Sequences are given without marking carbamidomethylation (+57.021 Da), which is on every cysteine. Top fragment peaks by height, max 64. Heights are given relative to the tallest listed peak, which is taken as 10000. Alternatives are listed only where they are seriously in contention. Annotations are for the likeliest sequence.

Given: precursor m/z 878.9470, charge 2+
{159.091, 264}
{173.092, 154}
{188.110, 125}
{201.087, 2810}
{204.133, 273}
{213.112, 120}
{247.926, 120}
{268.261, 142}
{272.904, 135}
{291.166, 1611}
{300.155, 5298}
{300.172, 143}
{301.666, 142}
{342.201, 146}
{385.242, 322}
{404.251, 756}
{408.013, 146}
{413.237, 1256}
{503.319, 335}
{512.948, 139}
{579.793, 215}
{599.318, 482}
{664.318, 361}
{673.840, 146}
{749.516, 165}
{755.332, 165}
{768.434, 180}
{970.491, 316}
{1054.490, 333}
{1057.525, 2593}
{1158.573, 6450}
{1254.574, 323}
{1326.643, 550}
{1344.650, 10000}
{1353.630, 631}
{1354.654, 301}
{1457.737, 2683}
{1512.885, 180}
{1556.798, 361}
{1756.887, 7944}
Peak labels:
- 204.133: y2 +GK
- 291.166: y3 +S
- 404.251: y4 +L
- 503.319: y5 +V
- 768.434: y7 +HQ
- 970.491: y9 +SD
- 1057.525: y10 +S
- 1158.573: y11 +T
- 579.793: y11^2
- 1344.650: y12 +W
- 1457.737: y13 +I
- 1556.798: y14 +V
- 201.087: b2 +AE
- 300.155: b3 +V
- 413.237: b4 +I
- 599.318: b5 +W
- 1254.574: b11
- 1353.630: b12 +V
- 1326.643: y12-H2O
- 664.318: y12-NH3^2
- 173.092: a2
- 385.242: a4
- 1756.887: p
- 300.172: IW internal
- 342.201: EVI internal
- 159.091: immonium W
Ranking:
  AEVIWTSSDHQVLSGK	almost certain, 99%
Calculated monoisotopic mass: 1755.8792 Da
Precursor error: +0.2 ppm

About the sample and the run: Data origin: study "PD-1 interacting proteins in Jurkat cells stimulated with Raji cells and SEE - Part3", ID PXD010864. The material is from Homo sapiens. Experimental condition: strain: Jurkat T cells with Raji B cells; material: cell lysate; extract: Strep-Tactin affinity purification of PD-1 complexes. The protein sample was treated with trypsin for digestion. These spectra were measured on Orbitrap Fusion Lumos. Fragments with a clear isotope pattern were recalculated as singly charged ions.